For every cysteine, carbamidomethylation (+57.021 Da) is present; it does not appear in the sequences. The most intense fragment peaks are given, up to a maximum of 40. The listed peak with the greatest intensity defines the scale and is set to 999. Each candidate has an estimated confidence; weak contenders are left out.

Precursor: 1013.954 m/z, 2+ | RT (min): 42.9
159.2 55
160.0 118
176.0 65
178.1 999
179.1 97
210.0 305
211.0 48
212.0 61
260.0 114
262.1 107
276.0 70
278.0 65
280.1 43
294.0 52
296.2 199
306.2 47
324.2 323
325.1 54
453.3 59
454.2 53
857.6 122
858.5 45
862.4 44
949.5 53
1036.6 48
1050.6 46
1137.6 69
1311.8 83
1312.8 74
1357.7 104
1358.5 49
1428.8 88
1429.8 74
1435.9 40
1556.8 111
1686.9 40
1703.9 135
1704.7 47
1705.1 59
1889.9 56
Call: HWFQAGYSTSGANEAGTSR
Certainty: almost certain
Modifications: none | Share of listed intensity explained: 33% | Bonds covered: 6 of 18 | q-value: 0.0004 | Observed mass: 2025.893 Da
Fragment ions: 159.2 -> Imm-W, 262.1 -> y(2), 296.2 -> a(2), 306.2 -> b(2)-H2O, 324.2 -> b(2), 453.3 -> b(3)-H2O, 1357.7 -> y(14), 1428.8 -> y(15), 1429.8 -> y(15) isotope, 1556.8 -> y(16), 1686.9 -> y(17)-NH3, 1703.9 -> y(17), 1704.7 -> y(17) isotope, 1889.9 -> y(18)

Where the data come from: enzyme=trypsin. Dissociation method: HCD. Low-resolution MS/MS; allow 0.5 m/z on fragment masses.